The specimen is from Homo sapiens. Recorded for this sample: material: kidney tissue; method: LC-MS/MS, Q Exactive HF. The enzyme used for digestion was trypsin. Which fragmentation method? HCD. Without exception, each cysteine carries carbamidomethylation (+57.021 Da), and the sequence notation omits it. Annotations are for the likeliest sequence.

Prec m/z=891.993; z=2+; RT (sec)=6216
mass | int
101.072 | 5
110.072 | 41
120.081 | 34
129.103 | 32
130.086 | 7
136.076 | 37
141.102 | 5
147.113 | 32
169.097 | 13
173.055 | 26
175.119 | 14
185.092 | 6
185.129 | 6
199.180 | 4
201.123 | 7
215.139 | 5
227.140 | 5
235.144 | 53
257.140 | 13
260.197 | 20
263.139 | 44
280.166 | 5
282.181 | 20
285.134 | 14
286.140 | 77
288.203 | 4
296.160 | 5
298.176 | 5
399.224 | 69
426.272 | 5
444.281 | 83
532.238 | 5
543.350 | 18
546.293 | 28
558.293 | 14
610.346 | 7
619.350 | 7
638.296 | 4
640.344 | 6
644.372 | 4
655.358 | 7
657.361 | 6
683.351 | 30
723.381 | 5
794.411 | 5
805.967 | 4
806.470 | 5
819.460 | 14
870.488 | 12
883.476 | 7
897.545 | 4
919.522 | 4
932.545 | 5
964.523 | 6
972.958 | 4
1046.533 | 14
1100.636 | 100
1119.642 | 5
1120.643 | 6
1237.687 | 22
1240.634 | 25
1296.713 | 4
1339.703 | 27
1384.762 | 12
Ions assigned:
147.113 → y1 +K
260.197 → y2 +L
444.281 → y4 +PS
543.350 → y5 +V
819.460 → y7 +FE
932.545 → y8 +L
1100.636 → y10 +PA
1237.687 → y11 +H
619.350 → y11++
1384.762 → y12 +F
805.967 → y14++ +LL
173.055 → b1 +(+43.01)-E
286.140 → b2 +L
399.224 → b3 +L
546.293 → b4 +F
683.351 → b5 +H
964.523 → b8 +PAL
1240.634 → b10 +FE
1339.703 → b11 +V
129.103 → y1-H2O
130.086 → y1-NH3
426.272 → y4-H2O
610.346 → y11-H2O++
655.358 → a5
883.476 → p-NH3++
141.102 → int(PA-CO)
169.097 → int(PA)
185.092 → int(PS)
185.129 → int(AL)
201.123 → int(SL)
257.140 → int(FH-CO)
280.166 → int(PSL-H2O)
282.181 → int(PAL)
285.134 → int(FH)
298.176 → int(PSL)
558.293 → int(PALFE)
657.361 → int(PALFEV)
110.072 → immonium H
120.081 → immonium F
806.470 → y14++ M+1
Best match: (+43.01)-ELLFHPALFEVPSLK (confidence 0.99)
Mods: carbamylation on the N-terminus | Formula: C86H131N19O22 | Monoisotopic mass: 1781.9716 Da | Matched intensity: 77% | Bonds covered: 11 of 14 | Protein match: Nuclear receptor-binding protein (NRBP1, Q9UHY1) | Location: 320-334 | Species: Homo sapiens | Neutral mass: 1781.971 Da | Stretches of unproven order: P6-A7, F9-E10, P12-S13